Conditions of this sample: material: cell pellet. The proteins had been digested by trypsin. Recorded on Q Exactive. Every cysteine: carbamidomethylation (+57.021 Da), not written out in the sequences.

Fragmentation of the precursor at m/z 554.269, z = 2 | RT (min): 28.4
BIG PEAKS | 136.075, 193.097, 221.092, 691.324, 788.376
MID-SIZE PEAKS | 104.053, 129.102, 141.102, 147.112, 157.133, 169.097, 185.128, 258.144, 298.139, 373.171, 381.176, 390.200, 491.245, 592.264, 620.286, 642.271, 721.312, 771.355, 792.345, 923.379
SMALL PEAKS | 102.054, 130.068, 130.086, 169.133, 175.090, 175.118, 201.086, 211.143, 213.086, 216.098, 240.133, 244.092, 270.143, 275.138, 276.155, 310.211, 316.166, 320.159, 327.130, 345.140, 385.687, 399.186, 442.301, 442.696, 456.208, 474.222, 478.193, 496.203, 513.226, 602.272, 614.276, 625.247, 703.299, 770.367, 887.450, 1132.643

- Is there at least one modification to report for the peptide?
  None to report.

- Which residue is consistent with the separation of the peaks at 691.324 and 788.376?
  The residue mass of proline (P) is 97.053, which matches the gap of 97.052.

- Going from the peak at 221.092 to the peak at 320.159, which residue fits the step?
  The observed gap, 99.067, agrees with the residue mass of valine (V), 99.068.

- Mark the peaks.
  147.112 = y1 +K, 276.155 = y2 +E, 390.200 = y3 +N, 491.245 = y4 +T, 620.286 = y5 +E, 691.324 = y6 +A, 788.376 = y7 +P, 887.450 = y8 +V, 221.092 = b2 +GY, 320.159 = b3 +V, 129.102 = y1-H2O, 130.086 = y1-NH3, 258.144 = y2-H2O, 373.171 = y3-NH3, 474.222 = y4-NH3, 602.272 = y5-H2O, 770.367 = y7-H2O, 771.355 = y7-NH3, 385.687 = y7-H2O^2, 193.097 = a2, 141.102 = int(PA-CO), 169.097 = int(PA), 201.086 = int(AE), 216.098 = int(TN), 244.092 = int(NE), 298.139 = int(PAE), 327.130 = int(ETN-H2O), 345.140 = int(ETN), 399.186 = int(PAET), 513.226 = int(PAETN), 642.271 = int(PAETNE), 102.054 = E immonium, 136.075 = Y immonium

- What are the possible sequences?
  GYVPAETNEK
Est. probability: 0.99
Further peaks fit a co-eluting peptide: ALMAESDTNR, charge 2, m/z 554.26; its peaks: 175.118 = y1, 185.128 = b2, 316.166 = b3, 592.264 = y5, 721.312 = y6, 792.345 = y7